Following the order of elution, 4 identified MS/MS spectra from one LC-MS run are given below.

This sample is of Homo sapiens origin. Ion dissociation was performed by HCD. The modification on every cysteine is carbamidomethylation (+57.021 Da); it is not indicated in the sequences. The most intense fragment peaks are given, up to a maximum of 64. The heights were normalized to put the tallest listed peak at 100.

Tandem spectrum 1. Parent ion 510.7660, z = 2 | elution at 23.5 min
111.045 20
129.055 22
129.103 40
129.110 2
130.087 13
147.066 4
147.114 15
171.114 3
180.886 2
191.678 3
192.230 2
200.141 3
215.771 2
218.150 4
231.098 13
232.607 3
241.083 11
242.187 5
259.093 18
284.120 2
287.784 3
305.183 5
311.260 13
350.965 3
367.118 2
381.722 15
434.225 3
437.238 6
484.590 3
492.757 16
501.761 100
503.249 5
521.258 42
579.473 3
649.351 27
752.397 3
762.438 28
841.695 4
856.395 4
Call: EELKSESAK, probability 99%
Error: +3.9 ppm
Residues the ladder does not order: none
Annotation: 129.103: y1-H2O | 130.087: y1-NH3 | 147.114: y1 | 200.141: y2-H2O | 218.150: y2 | 231.098: a2 | 241.083: b2-H2O | 242.187: internal LK | 259.093: b2 | 305.183: y3 | 381.722: y7++ | 434.225: y4 | 437.238: y8-H2O++ | 501.761: precursor-H2O++ | 503.249: y5-H2O | 521.258: y5 | 649.351: y6 | 762.438: y7

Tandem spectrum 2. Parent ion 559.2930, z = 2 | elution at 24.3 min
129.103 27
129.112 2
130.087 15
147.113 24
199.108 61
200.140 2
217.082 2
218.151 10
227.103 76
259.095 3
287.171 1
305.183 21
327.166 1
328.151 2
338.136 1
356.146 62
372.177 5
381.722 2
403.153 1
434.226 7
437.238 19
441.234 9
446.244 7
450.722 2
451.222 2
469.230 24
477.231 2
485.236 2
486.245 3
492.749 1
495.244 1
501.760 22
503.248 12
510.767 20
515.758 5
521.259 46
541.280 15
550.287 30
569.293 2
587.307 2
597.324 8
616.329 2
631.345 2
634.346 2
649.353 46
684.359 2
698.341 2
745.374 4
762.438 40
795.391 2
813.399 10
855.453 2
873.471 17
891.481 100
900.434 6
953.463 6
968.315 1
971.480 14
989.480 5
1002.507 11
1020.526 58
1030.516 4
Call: PEELKSESAK, probability 99%
Error: +4.6 ppm
Residues the ladder does not order: none
Annotation: 129.103: y1-H2O | 130.087: y1-NH3 | 147.113: y1 | 199.108: a2 | 200.140: y2-H2O | 217.082: internal SE | 218.151: y2 | 227.103: b2 | 259.095: internal EE | 287.171: y3-H2O | 305.183: y3 | 328.151: a3 | 338.136: b3-H2O | 356.146: b3 | 372.177: internal EEL | 381.722: y7++ | 434.226: y4 | 437.238: y8-H2O++ | 441.234: a4 | 446.244: y8++ | 450.722: b8++ | 451.222: b4-H2O | 469.230: b4 | 477.231: b9-H2O++ | 501.760: y9-H2O++ | 503.248: y5-H2O | 510.767: y9++ | 521.259: y5 | 550.287: precursor-H2O++ | 597.324: b5 | 631.345: y6-H2O | 649.353: y6 | 684.359: b6 | 762.438: y7 | 795.391: b7-H2O | 813.399: b7 | 873.471: y8-H2O | 891.481: y8 | 900.434: b8 | 953.463: b9-H2O | 971.480: b9 | 1002.507: y9-H2O | 1020.526: y9

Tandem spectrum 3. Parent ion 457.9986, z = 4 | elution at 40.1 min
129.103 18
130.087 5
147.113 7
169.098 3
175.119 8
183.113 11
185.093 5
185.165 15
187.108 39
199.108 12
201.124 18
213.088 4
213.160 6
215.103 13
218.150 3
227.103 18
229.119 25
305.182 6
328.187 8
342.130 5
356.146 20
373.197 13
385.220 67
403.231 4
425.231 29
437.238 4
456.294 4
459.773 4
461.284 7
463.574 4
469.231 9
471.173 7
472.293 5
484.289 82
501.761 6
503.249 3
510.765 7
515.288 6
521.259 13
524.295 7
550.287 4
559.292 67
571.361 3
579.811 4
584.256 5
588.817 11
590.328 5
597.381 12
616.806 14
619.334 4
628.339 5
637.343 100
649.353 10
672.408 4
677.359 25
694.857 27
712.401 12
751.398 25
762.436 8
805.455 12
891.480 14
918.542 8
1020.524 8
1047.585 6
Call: RIDVLDPEELKSESAK, probability 99%
Error: +4.1 ppm
Residues the ladder does not order: R1-D3, S12-E13
Annotation: 129.103: y1-H2O | 130.087: y1-NH3 | 147.113: y1 | 185.093: internal DP-CO | 185.165: internal VL-CO | 187.108: internal DV-CO | 199.108: internal PE-CO | 201.124: y2-NH3 | 213.088: internal DP | 213.160: internal VL | 215.103: internal DV | 218.150: y2 | 227.103: internal PE | 229.119: internal ID | 305.182: y3 | 328.187: internal IDV | 342.130: internal DPE | 356.146: internal PEE | 373.197: y10+++ | 385.220: b3 | 437.238: y8-H2O++ | 456.294: a4 | 469.231: internal PEEL | 471.173: internal DPEE | 484.289: b4 | 501.761: y9-H2O++ | 503.249: y5-H2O | 510.765: y9++ | 521.259: y5 | 550.287: y10-H2O++ | 559.292: y10++ | 616.806: y11++ | 649.353: y6 | 712.401: b6 | 762.436: y7 | 891.480: y8 | 1020.524: y9

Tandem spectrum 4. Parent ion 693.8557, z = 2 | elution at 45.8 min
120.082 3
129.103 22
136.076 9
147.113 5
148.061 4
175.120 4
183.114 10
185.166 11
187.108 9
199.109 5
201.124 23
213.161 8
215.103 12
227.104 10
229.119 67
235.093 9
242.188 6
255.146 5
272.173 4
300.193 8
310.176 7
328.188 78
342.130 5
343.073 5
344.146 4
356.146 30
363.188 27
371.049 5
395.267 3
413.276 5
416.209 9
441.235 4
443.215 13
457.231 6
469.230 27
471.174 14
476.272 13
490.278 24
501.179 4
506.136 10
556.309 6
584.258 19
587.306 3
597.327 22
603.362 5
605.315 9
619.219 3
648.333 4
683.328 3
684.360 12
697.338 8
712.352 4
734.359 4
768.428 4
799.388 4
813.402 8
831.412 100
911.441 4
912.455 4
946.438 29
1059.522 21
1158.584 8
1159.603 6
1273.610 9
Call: IDVLDPEELKSE, probability 99%
Error: +3.1 ppm
Residues the ladder does not order: none
Annotation: 148.061: y1 | 185.166: internal VL-CO | 187.108: internal DV-CO | 199.109: internal PE-CO | 201.124: a2 | 213.161: internal VL | 215.103: internal DV | 227.104: internal PE | 229.119: b2 | 235.093: y2 | 242.188: internal LK | 300.193: a3 | 310.176: b3-H2O | 328.188: b3 | 342.130: internal DPE | 356.146: internal PEE | 363.188: y3 | 416.209: y7++ | 443.215: internal DVLD | 469.230: internal PEEL | 471.174: internal DPEE | 476.272: y4 | 587.306: y5-H2O | 597.327: internal PEELK | 605.315: y5 | 684.360: internal PEELKS | 734.359: y6 | 813.402: y7-H2O | 831.412: y7 | 911.441: b8 | 946.438: y8 | 1059.522: y9 | 1158.584: y10 | 1273.610: y11